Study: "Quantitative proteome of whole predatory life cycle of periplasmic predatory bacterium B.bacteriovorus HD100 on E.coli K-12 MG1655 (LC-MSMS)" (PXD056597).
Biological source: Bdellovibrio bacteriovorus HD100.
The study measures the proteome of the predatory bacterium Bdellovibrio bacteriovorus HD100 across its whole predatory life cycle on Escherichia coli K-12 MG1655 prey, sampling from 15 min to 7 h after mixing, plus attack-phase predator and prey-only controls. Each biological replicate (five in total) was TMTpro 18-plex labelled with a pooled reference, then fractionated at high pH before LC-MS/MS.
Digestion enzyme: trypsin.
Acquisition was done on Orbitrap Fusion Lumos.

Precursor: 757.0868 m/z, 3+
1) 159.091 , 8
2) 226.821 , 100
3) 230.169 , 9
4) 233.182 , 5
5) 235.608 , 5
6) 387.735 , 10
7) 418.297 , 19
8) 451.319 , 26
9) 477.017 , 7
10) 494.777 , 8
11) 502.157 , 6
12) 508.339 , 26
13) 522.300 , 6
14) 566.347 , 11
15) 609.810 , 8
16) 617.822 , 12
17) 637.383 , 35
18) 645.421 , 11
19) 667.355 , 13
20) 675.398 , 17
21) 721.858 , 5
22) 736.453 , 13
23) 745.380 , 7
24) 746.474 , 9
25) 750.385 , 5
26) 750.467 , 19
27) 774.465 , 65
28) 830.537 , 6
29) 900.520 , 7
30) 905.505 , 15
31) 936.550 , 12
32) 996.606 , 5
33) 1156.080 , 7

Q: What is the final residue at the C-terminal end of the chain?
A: Lysine (K)

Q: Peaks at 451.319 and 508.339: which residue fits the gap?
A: Subtraction gives 57.020, which matches the residue mass of glycine (G) (57.021).

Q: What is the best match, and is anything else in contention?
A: [TMTpro]-IEAGVMTNNVWLEGK[TMTpro], probability 99%

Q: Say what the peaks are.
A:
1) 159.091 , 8 immonium W
2) 226.821 , 100 ?
3) 230.169 , 9 ?
4) 233.182 , 5 ?
5) 235.608 , 5 ?
6) 387.735 , 10 ?
7) 418.297 , 19 b1
8) 451.319 , 26 y1
9) 477.017 , 7 ?
10) 494.777 , 8 ?
11) 502.157 , 6 ?
12) 508.339 , 26 y2
13) 522.300 , 6 ?
14) 566.347 , 11 ?
15) 609.810 , 8 ?
16) 617.822 , 12 ?
17) 637.383 , 35 y3
18) 645.421 , 11 ?
19) 667.355 , 13 ?
20) 675.398 , 17 b4
21) 721.858 , 5 ?
22) 736.453 , 13 ?
23) 745.380 , 7 ?
24) 746.474 , 9 a5
25) 750.385 , 5 ?
26) 750.467 , 19 y4
27) 774.465 , 65 b5
28) 830.537 , 6 ?
29) 900.520 , 7 ?
30) 905.505 , 15 b6
31) 936.550 , 12 y5
32) 996.606 , 5 ?
33) 1156.080 , 7 ?

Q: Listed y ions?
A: y1, y2, y3, y4 and y5.